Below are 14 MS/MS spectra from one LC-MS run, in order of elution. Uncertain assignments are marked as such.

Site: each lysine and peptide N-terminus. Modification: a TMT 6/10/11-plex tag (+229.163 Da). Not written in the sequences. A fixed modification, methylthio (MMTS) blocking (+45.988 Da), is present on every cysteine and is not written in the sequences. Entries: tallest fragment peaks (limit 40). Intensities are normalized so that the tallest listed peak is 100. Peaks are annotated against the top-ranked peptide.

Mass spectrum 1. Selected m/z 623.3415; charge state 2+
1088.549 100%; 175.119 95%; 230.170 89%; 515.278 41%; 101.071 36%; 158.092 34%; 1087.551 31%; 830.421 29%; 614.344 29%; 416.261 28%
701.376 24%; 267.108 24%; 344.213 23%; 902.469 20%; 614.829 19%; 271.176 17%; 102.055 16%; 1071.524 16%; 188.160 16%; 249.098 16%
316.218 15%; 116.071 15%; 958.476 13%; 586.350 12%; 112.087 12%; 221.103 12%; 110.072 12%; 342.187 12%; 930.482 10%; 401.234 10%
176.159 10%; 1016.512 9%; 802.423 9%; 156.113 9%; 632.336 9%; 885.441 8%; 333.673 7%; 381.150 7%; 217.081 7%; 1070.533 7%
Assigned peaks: 175.12 -> y1; 416.26 -> y3; 632.34 -> y5; 902.47 -> y8; 344.21 -> b1; 401.23 -> b2; 515.28 -> b3; 614.34 -> b4; 701.38 -> b5; 830.42 -> b6; 958.48 -> b7; 158.09 -> y1-NH3; 271.18 -> y2-NH3; 885.44 -> y8-NH3; 316.22 -> a1; 586.35 -> a4; 802.42 -> a6; 930.48 -> a7; 614.83 -> p-NH3 2+; 217.08 -> internal SE; 101.07 -> immonium Q; 102.06 -> immonium E; 112.09 -> immonium R-NH3; 230.17 -> whole tag
Putative IDs:
1) NGNVSEQLR, 0.99
Chemical formula: C48[13C]4H89N16[15N]O18; Monoisotopic mass: 1244.6676 Da; Intensity explained: 67%

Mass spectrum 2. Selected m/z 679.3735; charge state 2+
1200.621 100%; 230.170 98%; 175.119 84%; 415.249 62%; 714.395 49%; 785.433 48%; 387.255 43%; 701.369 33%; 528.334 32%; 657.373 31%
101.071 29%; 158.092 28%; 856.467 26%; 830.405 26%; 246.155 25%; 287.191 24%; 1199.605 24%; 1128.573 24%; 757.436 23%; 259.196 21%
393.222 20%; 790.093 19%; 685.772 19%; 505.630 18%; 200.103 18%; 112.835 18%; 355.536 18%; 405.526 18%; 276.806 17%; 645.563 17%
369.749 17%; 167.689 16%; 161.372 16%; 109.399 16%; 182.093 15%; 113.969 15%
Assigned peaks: 175.12 -> y1; 246.16 -> y2; 701.37 -> y7; 830.41 -> y8; 287.19 -> b1; 415.25 -> b2; 528.33 -> b3; 657.37 -> b4; 714.40 -> b5; 785.43 -> b6; 856.47 -> b7; 158.09 -> y1-NH3; 259.20 -> a1; 387.26 -> a2; 757.44 -> a6; 200.10 -> internal AQ; 101.07 -> immonium Q; 230.17 -> whole tag
Putative IDs:
1) GQLEGAAQQAR, 0.99
Chemical formula: C53[13C]4H97N18[15N]O19; Monoisotopic mass: 1356.7313 Da; Intensity explained: 63%

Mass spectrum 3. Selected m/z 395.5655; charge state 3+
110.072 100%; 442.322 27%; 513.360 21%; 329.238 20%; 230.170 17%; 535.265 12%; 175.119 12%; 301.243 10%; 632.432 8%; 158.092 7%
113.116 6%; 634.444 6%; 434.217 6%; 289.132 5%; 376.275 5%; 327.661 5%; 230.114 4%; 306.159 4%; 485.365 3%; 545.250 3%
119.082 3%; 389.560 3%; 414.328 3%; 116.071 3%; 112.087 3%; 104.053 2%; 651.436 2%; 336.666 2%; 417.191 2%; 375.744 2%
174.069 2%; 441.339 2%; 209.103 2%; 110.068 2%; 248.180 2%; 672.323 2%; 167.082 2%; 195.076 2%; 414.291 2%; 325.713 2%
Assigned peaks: 175.12 -> y1; 306.16 -> y2; 434.22 -> y3; 535.27 -> y4; 672.32 -> y5; 336.67 -> y5 2+; 329.24 -> b1; 442.32 -> b2; 513.36 -> b3; 325.71 -> b4 2+; 158.09 -> y1-NH3; 289.13 -> y2-NH3; 417.19 -> y3-NH3; 327.66 -> y5-H2O 2+; 301.24 -> a1; 414.33 -> a2; 485.37 -> a3; 389.56 -> p-H2O 3+; 209.10 -> internal AH; 230.11 -> internal TQ; 104.05 -> immonium M; 110.07 -> immonium H; 112.09 -> immonium R-NH3; 230.17 -> whole tag
Putative IDs:
1) VLAHTQMR, 0.99
Chemical formula: C48[13C]4H90N15[15N]O13S; Monoisotopic mass: 1183.6699 Da; Intensity explained: 84%

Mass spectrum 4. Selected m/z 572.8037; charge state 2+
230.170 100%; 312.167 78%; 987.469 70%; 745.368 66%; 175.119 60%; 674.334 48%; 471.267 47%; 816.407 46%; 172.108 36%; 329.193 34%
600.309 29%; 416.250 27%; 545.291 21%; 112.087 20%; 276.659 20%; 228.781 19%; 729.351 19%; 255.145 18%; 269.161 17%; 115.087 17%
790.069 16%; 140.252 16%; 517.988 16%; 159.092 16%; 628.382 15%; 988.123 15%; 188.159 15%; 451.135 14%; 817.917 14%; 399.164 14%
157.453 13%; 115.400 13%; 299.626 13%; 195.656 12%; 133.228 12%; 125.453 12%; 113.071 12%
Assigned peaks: 175.12 -> y1; 329.19 -> y3; 471.27 -> y5; 600.31 -> y6; 729.35 -> y7; 416.25 -> b1; 545.29 -> b2; 674.33 -> b3; 745.37 -> b4; 816.41 -> b5; 312.17 -> y3-NH3; 112.09 -> immonium R-NH3; 159.09 -> immonium W; 230.17 -> whole tag
Putative IDs:
1) WEEAAPGR, 0.99
Chemical formula: C48[13C]4H78N13[15N]O15; Monoisotopic mass: 1143.5876 Da; Intensity explained: 59%

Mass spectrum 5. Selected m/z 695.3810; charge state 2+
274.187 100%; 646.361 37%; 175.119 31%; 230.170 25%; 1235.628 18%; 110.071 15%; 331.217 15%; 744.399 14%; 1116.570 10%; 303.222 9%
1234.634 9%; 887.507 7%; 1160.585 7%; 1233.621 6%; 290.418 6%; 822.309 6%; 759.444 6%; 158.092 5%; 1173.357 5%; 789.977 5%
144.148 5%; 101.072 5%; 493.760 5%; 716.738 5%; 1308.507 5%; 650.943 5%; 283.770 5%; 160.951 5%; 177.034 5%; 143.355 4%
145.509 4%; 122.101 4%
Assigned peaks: 175.12 -> y1; 274.19 -> y2; 744.40 -> y7; 331.22 -> b1; 646.36 -> b4; 759.44 -> b5; 887.51 -> b6; 1116.57 -> b9; 158.09 -> y1-NH3; 303.22 -> a1; 101.07 -> immonium Q; 230.17 -> whole tag
Putative IDs:
1) TVTDIQGGDVR, 0.99
Chemical formula: C55[13C]4H101N16[15N]O21; Monoisotopic mass: 1388.7462 Da; Intensity explained: 67%

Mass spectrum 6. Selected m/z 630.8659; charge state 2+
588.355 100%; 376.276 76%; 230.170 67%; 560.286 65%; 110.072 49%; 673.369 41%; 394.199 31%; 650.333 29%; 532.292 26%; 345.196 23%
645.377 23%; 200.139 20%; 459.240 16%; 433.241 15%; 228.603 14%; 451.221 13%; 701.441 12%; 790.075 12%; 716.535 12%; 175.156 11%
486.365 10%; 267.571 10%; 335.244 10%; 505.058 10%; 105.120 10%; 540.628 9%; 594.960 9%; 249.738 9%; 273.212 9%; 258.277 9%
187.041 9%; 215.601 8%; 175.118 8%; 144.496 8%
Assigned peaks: 376.28 -> y1; 588.36 -> y3; 701.44 -> y4; 345.20 -> b1; 459.24 -> b2; 560.29 -> b3; 673.37 -> b4; 532.29 -> a3; 645.38 -> a4; 230.17 -> whole tag
Putative IDs:
1) DNTIPDK, 0.95
Chemical formula: C49[13C]8H95N11[15N]2O18; Monoisotopic mass: 1259.7127 Da; Intensity explained: 57%

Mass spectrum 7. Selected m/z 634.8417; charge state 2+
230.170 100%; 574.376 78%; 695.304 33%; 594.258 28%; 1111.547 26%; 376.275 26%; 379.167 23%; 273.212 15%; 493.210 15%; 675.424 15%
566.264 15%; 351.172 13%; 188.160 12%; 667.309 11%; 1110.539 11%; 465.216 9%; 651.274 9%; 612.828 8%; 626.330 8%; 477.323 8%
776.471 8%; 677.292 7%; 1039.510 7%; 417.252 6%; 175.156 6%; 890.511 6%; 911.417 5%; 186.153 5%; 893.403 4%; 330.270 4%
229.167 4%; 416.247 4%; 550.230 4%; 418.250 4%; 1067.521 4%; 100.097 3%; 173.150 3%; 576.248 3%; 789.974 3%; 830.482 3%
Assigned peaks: 376.28 -> y1; 477.32 -> y2; 574.38 -> y3; 675.42 -> y4; 776.47 -> y5; 890.51 -> y6; 379.17 -> b1; 493.21 -> b2; 594.26 -> b3; 695.30 -> b4; 893.40 -> b6; 576.25 -> b3-H2O; 677.29 -> b4-H2O; 351.17 -> a1; 465.22 -> a2; 566.26 -> a3; 667.31 -> a4; 626.33 -> p-NH3 2+; 230.17 -> whole tag
Putative IDs:
1) CNTTPTK, 0.99
Chemical formula: C47[13C]8H95N11[15N]2O16S2; Monoisotopic mass: 1267.6670 Da; Intensity explained: 74%

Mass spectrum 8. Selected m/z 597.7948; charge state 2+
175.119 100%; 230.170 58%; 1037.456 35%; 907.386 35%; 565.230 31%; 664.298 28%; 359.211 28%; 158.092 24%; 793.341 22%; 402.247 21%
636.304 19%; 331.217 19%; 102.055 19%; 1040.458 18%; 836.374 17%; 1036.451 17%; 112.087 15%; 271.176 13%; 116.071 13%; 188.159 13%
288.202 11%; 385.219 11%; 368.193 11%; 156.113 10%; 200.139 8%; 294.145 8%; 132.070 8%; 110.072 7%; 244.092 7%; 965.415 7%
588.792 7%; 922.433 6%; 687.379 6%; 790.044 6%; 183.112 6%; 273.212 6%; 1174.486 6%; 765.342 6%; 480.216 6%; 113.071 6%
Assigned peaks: 175.12 -> y1; 288.20 -> y2; 402.25 -> y3; 687.38 -> y6; 836.37 -> y7; 359.21 -> b1; 565.23 -> b3; 664.30 -> b4; 793.34 -> b5; 907.39 -> b6; 158.09 -> y1-NH3; 271.18 -> y2-NH3; 385.22 -> y3-NH3; 331.22 -> a1; 480.22 -> a2; 636.30 -> a4; 765.34 -> a5; 588.79 -> p-H2O 2+; 244.09 -> internal EN; 102.06 -> immonium E; 112.09 -> immonium R-NH3; 230.17 -> whole tag
Putative IDs:
1) ECGVENIR, 0.99
Chemical formula: C45[13C]4H84N13[15N]O16S2; Monoisotopic mass: 1193.5736 Da; Intensity explained: 72%

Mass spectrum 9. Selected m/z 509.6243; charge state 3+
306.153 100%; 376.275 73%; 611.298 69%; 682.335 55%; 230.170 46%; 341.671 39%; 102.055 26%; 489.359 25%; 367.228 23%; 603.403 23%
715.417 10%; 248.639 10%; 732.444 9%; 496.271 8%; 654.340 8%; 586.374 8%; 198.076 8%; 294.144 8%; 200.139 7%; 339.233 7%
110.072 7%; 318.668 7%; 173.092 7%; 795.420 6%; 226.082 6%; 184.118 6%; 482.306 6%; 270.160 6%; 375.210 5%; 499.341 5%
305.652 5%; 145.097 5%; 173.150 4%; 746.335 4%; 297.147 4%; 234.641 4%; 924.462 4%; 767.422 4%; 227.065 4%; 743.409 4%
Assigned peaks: 376.28 -> y1; 489.36 -> y2; 603.40 -> y3; 732.44 -> y4; 367.23 -> b1; 184.12 -> b1 2+; 496.27 -> b2; 248.64 -> b2 2+; 611.30 -> b3; 306.15 -> b3 2+; 682.34 -> b4; 341.67 -> b4 2+; 795.42 -> b5; 924.46 -> b6; 586.37 -> y3-NH3; 715.42 -> y4-NH3; 297.15 -> b3-H2O 2+; 339.23 -> a1; 654.34 -> a4; 767.42 -> a5; 102.06 -> immonium E; 110.07 -> immonium H; 230.17 -> whole tag
Putative IDs:
1) HEDALENLK, 0.99
Chemical formula: C61[13C]8H113N15[15N]2O21; Monoisotopic mass: 1525.8506 Da; Intensity explained: 86%

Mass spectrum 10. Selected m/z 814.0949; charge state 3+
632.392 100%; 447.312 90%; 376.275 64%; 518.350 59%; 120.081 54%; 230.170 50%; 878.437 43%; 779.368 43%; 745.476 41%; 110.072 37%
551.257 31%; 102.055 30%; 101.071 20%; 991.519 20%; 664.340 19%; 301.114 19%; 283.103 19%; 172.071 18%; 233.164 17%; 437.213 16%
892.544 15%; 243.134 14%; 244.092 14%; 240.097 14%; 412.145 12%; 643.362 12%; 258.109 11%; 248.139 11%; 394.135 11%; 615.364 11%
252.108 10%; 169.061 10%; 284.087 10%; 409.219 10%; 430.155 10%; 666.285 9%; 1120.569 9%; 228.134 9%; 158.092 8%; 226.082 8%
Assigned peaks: 376.28 -> y1; 779.37 -> b5; 878.44 -> b6; 991.52 -> b7; 102.06 -> immonium E; 230.17 -> whole tag
Putative IDs:
1) TECAVVLGSLAMGTENNVK, 0.60
2) other, 0.40

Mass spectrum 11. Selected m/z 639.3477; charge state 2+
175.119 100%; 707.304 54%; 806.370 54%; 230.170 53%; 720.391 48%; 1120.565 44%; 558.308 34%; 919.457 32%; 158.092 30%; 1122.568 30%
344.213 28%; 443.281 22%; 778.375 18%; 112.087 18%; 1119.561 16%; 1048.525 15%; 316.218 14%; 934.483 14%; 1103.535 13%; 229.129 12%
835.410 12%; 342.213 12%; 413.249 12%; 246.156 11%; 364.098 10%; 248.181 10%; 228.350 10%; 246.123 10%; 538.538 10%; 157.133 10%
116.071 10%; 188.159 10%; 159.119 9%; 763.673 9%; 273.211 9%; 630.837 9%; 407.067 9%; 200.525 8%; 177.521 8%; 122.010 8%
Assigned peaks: 175.12 -> y1; 246.16 -> y2; 720.39 -> y6; 835.41 -> y7; 934.48 -> y8; 344.21 -> b1; 443.28 -> b2; 558.31 -> b3; 707.30 -> b4; 806.37 -> b5; 919.46 -> b6; 158.09 -> y1-NH3; 229.13 -> y2-NH3; 342.21 -> y3-NH3; 316.22 -> a1; 778.38 -> a5; 630.84 -> p-NH3 2+; 364.10 -> internal VDC; 112.09 -> immonium R-NH3; 230.17 -> whole tag
Putative IDs:
1) NVDCVLLAR, 0.99
Chemical formula: C51[13C]4H97N14[15N]O15S2; Monoisotopic mass: 1276.6835 Da; Intensity explained: 69%

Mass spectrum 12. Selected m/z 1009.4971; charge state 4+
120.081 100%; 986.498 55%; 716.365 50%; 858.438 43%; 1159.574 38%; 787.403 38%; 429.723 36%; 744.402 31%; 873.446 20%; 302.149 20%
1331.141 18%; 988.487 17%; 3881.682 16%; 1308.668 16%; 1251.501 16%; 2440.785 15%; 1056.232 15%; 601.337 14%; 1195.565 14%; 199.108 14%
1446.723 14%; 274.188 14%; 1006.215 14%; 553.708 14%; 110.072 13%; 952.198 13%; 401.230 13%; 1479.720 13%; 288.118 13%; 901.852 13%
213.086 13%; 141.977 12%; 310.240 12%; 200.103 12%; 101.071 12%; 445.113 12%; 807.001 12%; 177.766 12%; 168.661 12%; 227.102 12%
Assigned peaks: 274.19 -> y2; 744.40 -> y6; 429.72 -> y7 2+; 1195.57 -> y10; 1308.67 -> y11; 1159.57 -> y20 2+; 601.34 -> b3; 716.37 -> b4; 787.40 -> b5; 858.44 -> b6; 986.50 -> b7; 199.11 -> internal PE-CO; 200.10 -> internal AQ; 213.09 -> internal DP; 227.10 -> internal PE; 288.12 -> internal TAD; 101.07 -> immonium Q; 110.07 -> immonium H; 120.08 -> immonium F
Putative IDs:
1) EIEDAAQFATADPEPPLEELGHHIYSSNPPFEVR, 0.90
Chemical formula: C178[13C]4H269N44[15N]O59; Monoisotopic mass: 4033.9537 Da; Intensity explained: 64%

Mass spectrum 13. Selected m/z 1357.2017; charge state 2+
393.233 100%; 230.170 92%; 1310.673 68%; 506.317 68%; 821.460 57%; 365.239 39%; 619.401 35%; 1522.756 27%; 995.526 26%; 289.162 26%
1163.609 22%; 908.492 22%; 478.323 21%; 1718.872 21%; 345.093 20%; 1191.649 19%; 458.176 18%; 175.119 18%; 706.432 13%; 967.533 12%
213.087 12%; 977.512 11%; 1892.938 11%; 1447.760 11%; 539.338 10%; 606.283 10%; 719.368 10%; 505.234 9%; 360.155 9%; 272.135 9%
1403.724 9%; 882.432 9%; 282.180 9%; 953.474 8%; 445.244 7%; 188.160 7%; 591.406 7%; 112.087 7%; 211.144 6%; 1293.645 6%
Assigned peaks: 175.12 -> y1; 289.16 -> y2; 505.23 -> y4; 606.28 -> y5; 719.37 -> y6; 882.43 -> y7; 953.47 -> y8; 1163.61 -> y10; 1310.67 -> y11; 1522.76 -> y13; 1718.87 -> y15; 1892.94 -> y17; 393.23 -> b1; 506.32 -> b2; 619.40 -> b3; 706.43 -> b4; 821.46 -> b5; 908.49 -> b6; 995.53 -> b7; 1191.65 -> b9; 1403.72 -> b11; 272.14 -> y2-NH3; 1293.65 -> y11-NH3; 977.51 -> b7-H2O; 365.24 -> a1; 478.32 -> a2; 591.41 -> a3; 967.53 -> a7; 211.14 -> internal PL; 213.09 -> internal PD; 282.18 -> internal PLA; 360.16 -> internal PDF; 445.24 -> internal PLAY; 112.09 -> immonium R-NH3; 230.17 -> whole tag
Putative IDs:
1) YILSDSSPVPDFPLAYLTSENR, 0.99
Chemical formula: C121[13C]4H190N27[15N]O39; Monoisotopic mass: 2712.3850 Da; Intensity explained: 93%

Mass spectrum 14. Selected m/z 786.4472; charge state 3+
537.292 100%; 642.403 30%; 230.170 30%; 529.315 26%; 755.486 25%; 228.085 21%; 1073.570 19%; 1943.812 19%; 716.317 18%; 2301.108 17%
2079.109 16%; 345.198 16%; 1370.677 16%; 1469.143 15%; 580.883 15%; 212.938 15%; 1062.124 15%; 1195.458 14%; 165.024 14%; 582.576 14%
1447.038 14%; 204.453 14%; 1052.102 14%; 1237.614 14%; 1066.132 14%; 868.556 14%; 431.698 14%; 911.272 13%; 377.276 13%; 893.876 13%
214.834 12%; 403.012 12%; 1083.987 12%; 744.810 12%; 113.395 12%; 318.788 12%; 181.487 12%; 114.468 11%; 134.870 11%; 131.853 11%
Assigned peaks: 1073.57 -> y7; 537.29 -> y7 2+; 345.20 -> b1; 529.32 -> b3; 642.40 -> b4; 755.49 -> b5; 868.56 -> b6; 230.17 -> whole tag
Putative IDs:
1) DLAILLGMLDPAERDEK, 0.90
Chemical formula: C98[13C]8H179N23[15N]2O32S; Monoisotopic mass: 2356.3078 Da; Intensity explained: 36%

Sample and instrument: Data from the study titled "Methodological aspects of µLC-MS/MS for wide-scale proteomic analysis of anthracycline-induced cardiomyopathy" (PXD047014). Source species: Oryctolagus cuniculus. Sample details: strain: New Zealand White; material: left ventricular myocardium; tmt channels: daunorubicin-treated and saline control, 3 animals each. Protease used: trypsin. Run on Q Exactive, fragmented with HCD.